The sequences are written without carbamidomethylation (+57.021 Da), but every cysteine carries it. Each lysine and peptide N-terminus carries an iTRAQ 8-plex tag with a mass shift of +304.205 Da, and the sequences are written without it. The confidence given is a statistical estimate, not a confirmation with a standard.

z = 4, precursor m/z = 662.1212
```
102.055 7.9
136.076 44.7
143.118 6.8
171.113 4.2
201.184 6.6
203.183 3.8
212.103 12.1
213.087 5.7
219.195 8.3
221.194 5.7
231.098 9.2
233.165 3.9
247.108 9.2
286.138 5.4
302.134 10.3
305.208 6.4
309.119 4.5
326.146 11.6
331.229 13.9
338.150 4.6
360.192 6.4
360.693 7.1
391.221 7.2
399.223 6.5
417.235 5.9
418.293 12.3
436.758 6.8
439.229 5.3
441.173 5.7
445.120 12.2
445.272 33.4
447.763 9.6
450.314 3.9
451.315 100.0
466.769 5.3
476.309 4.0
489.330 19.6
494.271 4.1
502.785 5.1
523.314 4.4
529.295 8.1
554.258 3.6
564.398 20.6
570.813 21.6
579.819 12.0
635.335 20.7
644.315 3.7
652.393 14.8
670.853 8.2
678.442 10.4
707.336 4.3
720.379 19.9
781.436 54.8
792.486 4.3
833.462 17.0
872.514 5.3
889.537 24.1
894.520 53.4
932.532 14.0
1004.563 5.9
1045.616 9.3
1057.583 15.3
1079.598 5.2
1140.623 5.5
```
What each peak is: 102.06: imm E, 136.08: imm Y, 143.12: int(LG-28), 171.11: int(LG), 212.10: int(PN), 213.09: int(DP), 231.10: int(TE), 286.14: int(GID), 302.13: int(TEA), 305.21: intact tag, 326.15: int(PNN), 399.22: int(LGID), 418.29: b1, 436.76: y5-17^2+, 439.23: int(PNNI), 441.17: int(DPNN), 445.27: y5^2+, 451.32: y1, 489.33: b2, 494.27: y6-17^2+, 502.79: y6^2+, 564.40: y2, 652.39: b3, 678.44: y3, 781.44: b4, 792.49: y4, 872.51: y5-17, 889.54: y5, 894.52: b5, 1004.56: y6, 1057.58: b6, 1140.62: b7-18
Best hit: LAYELYTEALGIDPNNIK
P(correct): 0.99
Error: -0.6 ppm
Share of listed intensity explained: 66%
Backbone bonds with an ion: 12 of 17
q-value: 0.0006
Order taken from the database: T7-I12

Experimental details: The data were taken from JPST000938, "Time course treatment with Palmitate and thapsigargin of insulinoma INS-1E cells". Organism of origin: Rattus rattus. Sample details: material: INS-1E insulinoma cells; strain: INS-1E. The peptides result from digestion with trypsin. These are HCD spectra acquired on LTQ Orbitrap Velos.